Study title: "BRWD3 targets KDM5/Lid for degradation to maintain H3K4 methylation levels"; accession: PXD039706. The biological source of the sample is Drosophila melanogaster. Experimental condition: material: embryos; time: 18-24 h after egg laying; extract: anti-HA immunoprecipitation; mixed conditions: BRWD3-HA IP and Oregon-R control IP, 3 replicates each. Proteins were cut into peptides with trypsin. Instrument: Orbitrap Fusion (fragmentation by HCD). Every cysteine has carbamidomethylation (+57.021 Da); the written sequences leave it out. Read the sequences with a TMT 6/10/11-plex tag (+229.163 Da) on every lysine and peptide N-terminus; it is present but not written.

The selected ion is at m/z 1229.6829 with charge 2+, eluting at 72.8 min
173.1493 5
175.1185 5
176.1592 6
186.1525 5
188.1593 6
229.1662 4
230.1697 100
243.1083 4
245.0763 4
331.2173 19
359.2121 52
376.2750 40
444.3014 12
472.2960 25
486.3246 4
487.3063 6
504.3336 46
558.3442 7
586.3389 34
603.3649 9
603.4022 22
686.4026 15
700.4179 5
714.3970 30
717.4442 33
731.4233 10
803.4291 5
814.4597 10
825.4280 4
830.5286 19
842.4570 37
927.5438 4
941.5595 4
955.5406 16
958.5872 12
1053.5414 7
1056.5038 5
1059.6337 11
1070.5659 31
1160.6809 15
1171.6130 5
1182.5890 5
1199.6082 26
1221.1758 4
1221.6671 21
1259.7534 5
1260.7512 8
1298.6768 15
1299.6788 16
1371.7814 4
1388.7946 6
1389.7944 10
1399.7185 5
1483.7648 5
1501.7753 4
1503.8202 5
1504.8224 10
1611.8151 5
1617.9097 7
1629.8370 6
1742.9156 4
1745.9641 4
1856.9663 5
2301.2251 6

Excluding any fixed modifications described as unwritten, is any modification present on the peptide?
No modifications to list.

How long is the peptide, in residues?
The peptide has 17 residues.

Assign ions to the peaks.
y1 +K (376.2750), y2 +Q (504.3336), y3 +V (603.4022), y4 +N (717.4442), y5 +L (830.5286), y6 +Q (958.5872), y7 +T (1059.6337), y8 +T (1160.6809), y9 +V (1259.7534), y10 +E (1388.7946), y11 +D (1503.8202), b1 +E (359.2121), b2 +L (472.2960), b3 +N (586.3389), b4 +Q (714.3970), b5 +Q (842.4570), b6 +L (955.5406), b7 +D (1070.5659), b8 +E (1199.6082), b9 +V (1298.6768), b10 +T (1399.7185), y2-H2O (486.3246), y2-NH3 (487.3063), y4-NH3 (700.4179), y6-NH3 (941.5595), b5-NH3 (825.4280), b7-NH3 (1053.5414), b8-NH3 (1182.5890), b12-NH3 (1611.8151), a1 (331.2173), a2 (444.3014), a3 (558.3442), a4 (686.4026), a5 (814.4597), a6 (927.5438), a8 (1171.6130), parent-NH3^2 (1221.1758), internal NQ (243.1083), internal DE (245.0763), cleaved tag (230.1697), b9 13C (1299.6788), y10 13C (1389.7944)

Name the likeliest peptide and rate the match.
#1 ELNQQLDEVTTQLNVQK	99%

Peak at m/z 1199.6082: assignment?
Ion: b8. m/z: 1199.6082. Corresponds to the first 8 residues (ELNQQLDE), charge 1+.